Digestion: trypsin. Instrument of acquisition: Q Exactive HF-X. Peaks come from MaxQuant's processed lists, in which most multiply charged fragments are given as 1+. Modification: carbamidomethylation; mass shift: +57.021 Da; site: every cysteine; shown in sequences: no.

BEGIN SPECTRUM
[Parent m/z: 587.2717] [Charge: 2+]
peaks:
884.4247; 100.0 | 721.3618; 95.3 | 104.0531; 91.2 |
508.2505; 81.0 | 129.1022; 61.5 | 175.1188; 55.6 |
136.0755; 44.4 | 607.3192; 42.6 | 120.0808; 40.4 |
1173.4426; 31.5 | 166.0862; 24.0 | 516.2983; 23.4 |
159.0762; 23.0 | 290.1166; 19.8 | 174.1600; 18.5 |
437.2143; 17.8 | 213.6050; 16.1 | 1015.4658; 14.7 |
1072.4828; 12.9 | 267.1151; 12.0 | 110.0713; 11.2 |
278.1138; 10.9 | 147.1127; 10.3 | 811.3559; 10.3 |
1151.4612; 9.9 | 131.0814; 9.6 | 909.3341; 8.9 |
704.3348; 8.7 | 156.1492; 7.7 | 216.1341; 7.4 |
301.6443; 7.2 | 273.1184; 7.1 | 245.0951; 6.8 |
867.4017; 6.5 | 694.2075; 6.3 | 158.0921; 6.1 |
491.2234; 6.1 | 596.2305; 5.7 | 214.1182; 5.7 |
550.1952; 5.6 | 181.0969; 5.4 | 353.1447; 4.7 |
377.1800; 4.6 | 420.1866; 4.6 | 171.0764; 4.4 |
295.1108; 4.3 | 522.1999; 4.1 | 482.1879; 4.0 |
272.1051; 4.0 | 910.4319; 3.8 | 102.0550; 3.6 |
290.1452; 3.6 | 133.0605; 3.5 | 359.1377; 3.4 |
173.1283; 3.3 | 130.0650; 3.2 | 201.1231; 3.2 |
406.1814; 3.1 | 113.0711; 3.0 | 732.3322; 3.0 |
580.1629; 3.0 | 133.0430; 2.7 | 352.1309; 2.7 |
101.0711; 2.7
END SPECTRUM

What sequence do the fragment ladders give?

Neutral mass 1172.529 Da (precursor m/z 587.2717, 2+).

y series, read from the C-terminus, starting from water plus a proton (19.018):
y1 175.1188: +156.1010 = R
y2 290.1452: +115.0264 = D
y3 437.2143: +147.0691 = F
y4 508.2505: +71.0362 = A
y5 607.3192: +99.0687 = V
y6 721.3618: +114.0426 = N
y7 884.4247: +163.0629 = Y
y8 1015.4658: +131.0411 = M
y9 1072.4828: +57.0170 = G
Interval from the last y ion to the full peptide (MH+): 101.05 = T

b ladder from the N-terminus, baseline proton = 1.007:
b2 159.0762: +158.0689 = a mass that would fit A + S, or G + T
b3 290.1166: +131.0404 = M

The peptide comes out as TGMYNVAFDR, calculated mass 1172.528 Da.

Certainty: 99%
Matched peaks:
y1	175.1188
y2	290.1452
y3	437.2143
y4	508.2505
y5	607.3192
y6	721.3618
y7	884.4247
y8	1015.4658
y9	1072.4828
b2	159.0762
b3	290.1166
y1-NH3	158.0921
y2-NH3	273.1184
y3-NH3	420.1866
y4-NH3	491.2234
y6-NH3	704.3348
y7-NH3	867.4017
b3-H2O	272.1051
b5-NH3	550.1952
a2	131.0814
NV internal	214.1182
MY-CO internal	267.1151
YN internal	278.1138
MY internal	295.1108
GMY internal	352.1309
YNV internal	377.1800
imm M	104.0531
imm F	120.0808
imm Y	136.0755